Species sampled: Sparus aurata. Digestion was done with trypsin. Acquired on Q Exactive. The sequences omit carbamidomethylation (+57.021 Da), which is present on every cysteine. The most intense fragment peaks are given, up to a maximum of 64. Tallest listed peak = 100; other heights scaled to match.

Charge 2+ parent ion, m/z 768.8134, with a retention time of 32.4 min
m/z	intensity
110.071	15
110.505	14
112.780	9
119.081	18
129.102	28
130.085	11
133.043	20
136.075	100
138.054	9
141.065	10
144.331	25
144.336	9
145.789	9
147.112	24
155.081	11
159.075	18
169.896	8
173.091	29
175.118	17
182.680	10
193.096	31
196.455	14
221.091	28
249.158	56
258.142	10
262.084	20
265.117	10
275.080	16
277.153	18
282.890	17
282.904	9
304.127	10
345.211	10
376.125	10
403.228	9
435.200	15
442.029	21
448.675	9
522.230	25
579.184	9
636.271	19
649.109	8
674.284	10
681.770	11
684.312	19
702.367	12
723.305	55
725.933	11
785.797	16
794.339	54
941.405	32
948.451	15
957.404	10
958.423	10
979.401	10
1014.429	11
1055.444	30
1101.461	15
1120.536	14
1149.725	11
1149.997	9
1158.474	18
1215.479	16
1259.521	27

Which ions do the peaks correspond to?
147.112 (y1 +K) | 435.200 (y3 +CQ) | 522.230 (y4 +S) | 636.271 (y5 +N) | 723.305 (y6 +S) | 794.339 (y7 +A) | 941.405 (y8 +F) | 1055.444 (y9 +N) | 1215.479 (y10 +C) | 221.091 (b2 +GY) | 129.102 (y1-H2O) | 130.085 (y1-NH3) | 258.142 (y2-NH3) | 304.127 (b3-H2O) | 579.184 (b5-NH3) | 193.096 (a2) | 376.125 (int(TCN)) | 133.043 (immonium C(cam)) | 136.075 (immonium Y)

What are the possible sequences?
#1 GYTCNFASNSCQK - 0.99
Likely interfering peptide: IYTGSGGTDYSESAK/2 at m/z 768.35, with 277.153 (b2) | 684.312 (y6) | 957.404 (y9) | 1014.429 (y10) | 1101.461 (y11)